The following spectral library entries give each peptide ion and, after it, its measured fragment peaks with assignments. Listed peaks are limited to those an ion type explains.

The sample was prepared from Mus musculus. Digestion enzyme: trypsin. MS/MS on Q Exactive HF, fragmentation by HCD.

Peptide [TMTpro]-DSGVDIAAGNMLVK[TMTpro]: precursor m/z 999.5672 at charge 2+
303.112 1 internal GNM
305.215 16 intact tag
314.147 2 internal AAGN
359.157 2 internal SGVD
416.196 1 internal GNML
420.242 35 b1
451.321 78 y1
479.280 3 a2
507.275 9 b2
550.390 37 y2
564.297 16 b3
635.371 15 a4
663.366 20 b4
663.475 21 y3
760.381 2 b5-H2O
778.393 100 b5
794.517 12 y4
863.482 5 a6
873.466 2 b6-H2O
891.478 39 b6
908.558 9 y5
944.503 2 b7-H2O
962.515 39 b7
965.580 20 y6
990.558 4 prec-H2O²⁺
1015.540 1 b8-H2O
1033.551 17 b8
1036.617 18 y7
1090.574 7 b9
1107.655 14 y8
1176.622 4 a10
1187.586 1 b10-NH3
1204.618 21 b10
1220.738 13 y9
1307.665 2 a11
1317.643 1 b11-H2O
1335.653 16 b11
1335.764 7 y10
1420.740 3 a12
1431.713 2 b12-NH3
1448.744 17 b12
1491.852 1 y12
1547.809 12 b13
1578.884 5 y13
Chance of being right: 99%

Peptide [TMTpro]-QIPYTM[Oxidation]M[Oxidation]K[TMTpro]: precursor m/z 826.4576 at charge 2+
305.215 13 intact tag
362.172 2 internal PYT
405.279 15 a1
433.274 100 b1
451.321 15 y1
509.208 1 internal PYTM[Oxidation]
518.364 27 a2
521.783 3 y6-CH4SO²⁺
534.359 9 y2-CH4SO
546.359 62 b2
553.782 2 y6²⁺
598.357 4 y2
615.417 2 a3
643.411 2 b3
681.395 6 y3-CH4SO
745.393 2 y3
778.482 7 a4
782.444 9 y4-CH4SO
794.460 13 prec-CH4SO²⁺
806.478 8 b4
846.441 2 y4
879.531 2 a5
907.526 7 b5
945.506 2 y5-CH4SO
990.560 2 b6-CH4SO
1042.561 36 y6-CH4SO
1106.560 6 y6
1155.648 4 y7-CH4SO
Chance of being right: 99%

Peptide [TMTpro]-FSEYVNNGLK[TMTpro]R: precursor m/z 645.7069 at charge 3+
112.088 8 imm R-NH3
120.081 22 imm F
136.076 62 imm Y
158.093 14 y1-NH3
175.120 100 y1
305.215 57 intact tag
424.290 22 a1
452.284 46 b1
521.307 13 b2-H2O
539.318 19 b2
590.397 18 y2-NH3
634.379 26 y8²⁺
640.367 15 a3
668.360 100 b3
742.416 23 y10²⁺
777.531 8 y4
803.428 19 a4
831.426 64 b4
874.546 7 y5-NH3
891.573 17 y5
930.494 25 b5
988.590 24 y6-NH3
1005.615 38 y6
1044.539 14 b6
1104.684 26 y7
1267.747 30 y8
1328.689 9 b9
1396.786 8 y9
1466.795 7 y10-NH3
1483.823 33 y10
Chance of being right: 99%

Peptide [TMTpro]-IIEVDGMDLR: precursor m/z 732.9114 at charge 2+
102.056 7 imm E
104.054 2 imm M
112.088 3 imm R-NH3
158.093 6 y1-NH3
175.120 38 y1
271.177 9 y2-NH3
288.204 100 y2
304.096 2 internal DGM
305.215 21 intact tag
386.204 3 y3-NH3
390.304 12 a1
418.300 23 b1
531.385 9 b2
591.294 49 y5
660.427 12 b3
706.321 2 y6
759.497 3 b4
805.388 7 y7
874.524 9 b5
931.546 4 b6
934.434 3 y8
1047.518 4 y9
1177.619 6 b8
Chance of being right: 99%

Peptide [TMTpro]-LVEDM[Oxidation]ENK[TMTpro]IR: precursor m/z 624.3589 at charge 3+
158.093 5 y1-NH3
175.119 65 y1
271.177 3 y2-NH3
288.203 5 y2
305.214 29 intact tag
390.304 15 a1
409.266 4 y4-NH3²⁺
417.779 19 y4²⁺
418.299 55 b1
473.295 7 y5-H2O²⁺
482.301 10 y5²⁺
489.373 7 a2
517.368 45 b2
523.820 60 y6-CH4SO²⁺
555.820 9 y6²⁺
603.026 100 prec-CH4SO³⁺
646.412 24 b3
695.390 23 y9-CH4SO²⁺
703.481 4 y3-NH3
727.388 4 y9²⁺
733.443 17 a4
761.440 77 b4
817.524 8 y4-NH3
834.551 10 y4
844.476 10 b5-CH4SO
973.519 5 b6-CH4SO
1046.634 20 y6-CH4SO
1087.561 4 b7-CH4SO
1161.659 17 y7-CH4SO
1290.701 29 y8-CH4SO
1389.771 35 y9-CH4SO
Chance of being right: 99%

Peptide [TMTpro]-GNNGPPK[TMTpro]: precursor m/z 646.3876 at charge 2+
305.215 74 intact tag
362.237 30 b1
448.286 13 a2
451.321 87 y1
476.281 41 b2
548.375 61 y2
562.329 22 a3
590.324 83 b3
637.381 6 prec-H2O²⁺
637.874 51 prec-NH3²⁺
702.450 100 y4
744.399 25 b5
799.465 5 y5-NH3
816.491 21 y5
Chance of being right: 95%